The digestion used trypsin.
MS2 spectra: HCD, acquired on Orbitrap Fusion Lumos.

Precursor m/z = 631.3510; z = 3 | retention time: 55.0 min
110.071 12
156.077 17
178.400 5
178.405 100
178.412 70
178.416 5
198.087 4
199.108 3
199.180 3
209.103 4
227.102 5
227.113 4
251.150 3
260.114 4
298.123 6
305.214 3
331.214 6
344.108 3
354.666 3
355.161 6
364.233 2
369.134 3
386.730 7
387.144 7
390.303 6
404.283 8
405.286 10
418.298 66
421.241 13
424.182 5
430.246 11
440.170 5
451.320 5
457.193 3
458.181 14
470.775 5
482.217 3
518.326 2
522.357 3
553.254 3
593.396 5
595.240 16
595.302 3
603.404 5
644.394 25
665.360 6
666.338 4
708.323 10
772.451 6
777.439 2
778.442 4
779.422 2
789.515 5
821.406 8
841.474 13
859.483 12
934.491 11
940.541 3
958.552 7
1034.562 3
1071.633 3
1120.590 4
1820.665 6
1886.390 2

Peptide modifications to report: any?
Yes. Present: a TMTpro tag on the N-terminus and carbamidomethylation on C12.

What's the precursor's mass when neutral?
Subtract 1.00728 from the m/z and multiply the result by 3: 1891.031 Da.

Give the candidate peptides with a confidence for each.
(+304.21)-IPEQSVLLLHAC(+57.02)AH
Conf.: 99%

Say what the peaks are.
mz,ion
110.071,imm. H
156.077,y1
199.108,int PE-CO
209.103,y2-H2O
227.102,int PE
227.113,y2
251.150,int LH
298.123,y5²⁺
305.214,cleaved tag
354.666,y6²⁺
355.161,int PEQ
364.233,int LLH
369.134,y3-H2O
387.144,y3
390.303,a1
418.298,b1
440.170,y4-H2O
458.181,y4
482.217,int LHAC(+57.02)
595.240,y5
644.394,b3
708.323,y6
772.451,b4
821.406,y7
841.474,b5-H2O
859.483,b5
934.491,y8
940.541,b6-H2O
958.552,b6
1071.633,b7
1120.590,y10

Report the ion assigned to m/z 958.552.
That peak, m/z 958.552, is b6: the first 6 residues (IPEQSV), charge 1+.